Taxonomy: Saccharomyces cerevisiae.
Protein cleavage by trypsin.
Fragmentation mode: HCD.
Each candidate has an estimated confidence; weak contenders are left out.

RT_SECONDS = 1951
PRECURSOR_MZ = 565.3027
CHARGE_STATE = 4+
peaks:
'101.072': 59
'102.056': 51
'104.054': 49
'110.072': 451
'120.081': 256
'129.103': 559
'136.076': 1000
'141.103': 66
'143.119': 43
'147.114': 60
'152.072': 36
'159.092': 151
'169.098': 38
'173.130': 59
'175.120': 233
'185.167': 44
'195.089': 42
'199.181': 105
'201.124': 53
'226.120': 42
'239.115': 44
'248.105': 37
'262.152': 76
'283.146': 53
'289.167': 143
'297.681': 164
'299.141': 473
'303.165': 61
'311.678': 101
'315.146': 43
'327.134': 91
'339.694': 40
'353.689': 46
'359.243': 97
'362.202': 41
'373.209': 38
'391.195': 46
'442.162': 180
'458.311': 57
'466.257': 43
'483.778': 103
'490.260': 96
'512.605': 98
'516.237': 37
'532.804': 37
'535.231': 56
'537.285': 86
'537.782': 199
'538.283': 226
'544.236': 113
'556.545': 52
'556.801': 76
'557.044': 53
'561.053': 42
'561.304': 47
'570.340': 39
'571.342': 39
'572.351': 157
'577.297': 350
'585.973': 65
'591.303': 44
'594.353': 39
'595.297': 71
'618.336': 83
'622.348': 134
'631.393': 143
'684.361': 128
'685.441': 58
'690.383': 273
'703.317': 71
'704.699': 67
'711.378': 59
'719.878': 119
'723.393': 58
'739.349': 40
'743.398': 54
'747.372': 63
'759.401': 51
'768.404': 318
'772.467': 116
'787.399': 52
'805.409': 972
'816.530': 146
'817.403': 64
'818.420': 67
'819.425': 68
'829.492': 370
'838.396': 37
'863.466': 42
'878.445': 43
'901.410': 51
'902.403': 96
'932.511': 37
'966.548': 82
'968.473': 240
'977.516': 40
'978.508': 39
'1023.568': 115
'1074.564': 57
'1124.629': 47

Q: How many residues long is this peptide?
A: Its length is 21 residues.

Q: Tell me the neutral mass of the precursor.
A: 2257.182 Da, obtained as 4 × (m/z − 1.00728).

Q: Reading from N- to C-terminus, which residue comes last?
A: R, arginine.

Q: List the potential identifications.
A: KGLWHTPADQTGHGSLNVALR 99%

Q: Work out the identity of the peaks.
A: 175.120 is y1+, 359.243 is y3+, 458.311 is y4+, 572.351 is y5+, 685.441 is y6+, 772.467 is y7+, 829.492 is y8+, 966.548 is y9+, 483.778 is y9++, 1023.568 is y10+, 1124.629 is y11+, 684.361 is y13++, 719.878 is y14++, 768.404 is y15++, 512.605 is y15+++, 622.348 is b5+, 311.678 is b5++, 723.393 is b6+, 362.202 is b6++, 618.336 is y12-NH3++, 759.401 is y15-H2O++, 878.445 is y17-H2O++, 169.098 is b2-NH3+, 141.103 is b3-H2O++, 303.165 is b5-NH3++, 353.689 is b6-NH3++, 594.353 is a5+, 561.053 is p-NH3++++, 538.283 is internal LWHT, 101.072 is immonium Q, 110.072 is immonium H, 159.092 is immonium W, 561.304 is p-NH3++++ isotope

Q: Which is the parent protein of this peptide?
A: Isocitrate dehydrogenase [NAD] subunit 1, mitochondrial (IDH1, P28834), residues 89 to 109.

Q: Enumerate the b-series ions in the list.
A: b5 and b6.